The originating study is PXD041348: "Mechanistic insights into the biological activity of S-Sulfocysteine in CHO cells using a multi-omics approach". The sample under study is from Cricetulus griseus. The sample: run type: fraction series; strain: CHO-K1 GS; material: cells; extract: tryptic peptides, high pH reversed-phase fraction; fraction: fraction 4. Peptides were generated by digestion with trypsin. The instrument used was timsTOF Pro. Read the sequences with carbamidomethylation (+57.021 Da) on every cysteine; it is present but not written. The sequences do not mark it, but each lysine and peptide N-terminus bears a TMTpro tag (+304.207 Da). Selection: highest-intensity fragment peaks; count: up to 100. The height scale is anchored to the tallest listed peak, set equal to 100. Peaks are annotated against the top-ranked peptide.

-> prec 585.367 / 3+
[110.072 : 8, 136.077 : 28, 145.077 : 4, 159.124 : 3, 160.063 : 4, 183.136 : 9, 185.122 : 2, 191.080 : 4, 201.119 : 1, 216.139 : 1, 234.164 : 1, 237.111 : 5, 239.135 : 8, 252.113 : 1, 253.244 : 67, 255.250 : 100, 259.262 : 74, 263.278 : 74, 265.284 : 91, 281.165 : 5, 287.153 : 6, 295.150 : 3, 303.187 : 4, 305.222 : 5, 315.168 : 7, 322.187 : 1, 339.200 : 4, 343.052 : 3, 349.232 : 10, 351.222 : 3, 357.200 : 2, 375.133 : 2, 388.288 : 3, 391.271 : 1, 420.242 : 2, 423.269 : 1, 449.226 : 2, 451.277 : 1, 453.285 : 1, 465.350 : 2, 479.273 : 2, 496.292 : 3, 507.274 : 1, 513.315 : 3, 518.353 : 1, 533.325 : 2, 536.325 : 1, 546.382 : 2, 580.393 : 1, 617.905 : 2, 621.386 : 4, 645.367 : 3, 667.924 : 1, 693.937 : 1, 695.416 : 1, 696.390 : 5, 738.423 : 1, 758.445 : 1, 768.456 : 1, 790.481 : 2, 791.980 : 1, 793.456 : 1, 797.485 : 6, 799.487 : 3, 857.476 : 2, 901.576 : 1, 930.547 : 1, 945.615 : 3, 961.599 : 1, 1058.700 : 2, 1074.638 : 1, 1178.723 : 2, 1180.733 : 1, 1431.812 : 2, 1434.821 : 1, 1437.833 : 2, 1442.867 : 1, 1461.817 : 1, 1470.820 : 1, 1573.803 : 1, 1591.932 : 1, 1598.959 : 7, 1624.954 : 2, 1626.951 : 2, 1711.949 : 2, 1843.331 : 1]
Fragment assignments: 513.315 (y4) | 945.615 (y5 +K) | 1058.700 (y6 +L) | 667.924 (y8++ +LY) | 420.242 (b1 +D) | 533.325 (b2 +L) | 696.390 (b3 +Y) | 621.386 (b5++ +LK) | 790.481 (b8++ +PIQ) | 496.292 (y4-NH3) | 136.077 (immonium Y)
Peptide: DLYLKPIQR
Chance of being right: 0.65
Measured neutral mass: 1753.079 Da